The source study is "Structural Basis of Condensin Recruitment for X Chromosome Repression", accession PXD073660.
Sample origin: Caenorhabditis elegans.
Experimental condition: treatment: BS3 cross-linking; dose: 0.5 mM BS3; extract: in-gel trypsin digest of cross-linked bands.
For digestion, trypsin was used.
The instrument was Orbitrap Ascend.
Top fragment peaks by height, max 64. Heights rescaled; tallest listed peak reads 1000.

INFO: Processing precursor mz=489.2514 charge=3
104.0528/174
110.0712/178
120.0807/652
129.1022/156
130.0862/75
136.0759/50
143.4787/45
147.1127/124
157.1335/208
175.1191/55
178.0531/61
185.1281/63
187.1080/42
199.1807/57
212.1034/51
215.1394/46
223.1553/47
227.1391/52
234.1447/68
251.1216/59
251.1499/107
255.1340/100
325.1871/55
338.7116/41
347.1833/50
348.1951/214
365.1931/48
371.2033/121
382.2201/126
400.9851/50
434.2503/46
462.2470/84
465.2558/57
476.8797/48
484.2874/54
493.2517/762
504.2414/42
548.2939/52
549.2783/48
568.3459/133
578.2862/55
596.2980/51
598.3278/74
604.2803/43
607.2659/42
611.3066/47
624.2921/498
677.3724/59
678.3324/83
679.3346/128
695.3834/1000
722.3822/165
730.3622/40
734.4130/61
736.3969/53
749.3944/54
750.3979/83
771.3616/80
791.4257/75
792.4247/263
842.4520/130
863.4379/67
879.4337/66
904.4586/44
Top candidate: HINQMFPNIHSK
Assignment confidence: high
Modified residues: none
Chemical formula: C65H100N20O17S
Precursor mass error: +1.9 ppm
Bonds covered: 10 of 11
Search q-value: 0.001
Protein match: Condensin complex subunit dpy-26 (dpy-26, G5EGE9)
Protein positions: 965-976
Observed mass: 1464.732 Da
Peak assignments: y1 = 147.1127, y2 = 234.1447, y3 = 371.2033, y4 = 484.2874, y5 = 598.3278, y6 = 695.3834, y6++ = 348.1951, y7 = 842.4520, b2 = 251.1499, b3 = 365.1931, b4 = 493.2517, b5 = 624.2921, b6 = 771.3616, y1-H2O = 129.1022, y1-NH3 = 130.0862, y6-H2O = 677.3724, b3-H2O = 347.1833, b5-NH3 = 607.2659, a2 = 223.1553, a4 = 465.2558, a5 = 596.2980, int PN = 212.1034, int PNI = 325.1871, int PNIH = 462.2470, int PNIHS = 549.2783, immonium M = 104.0528, immonium H = 110.0712, immonium F = 120.0807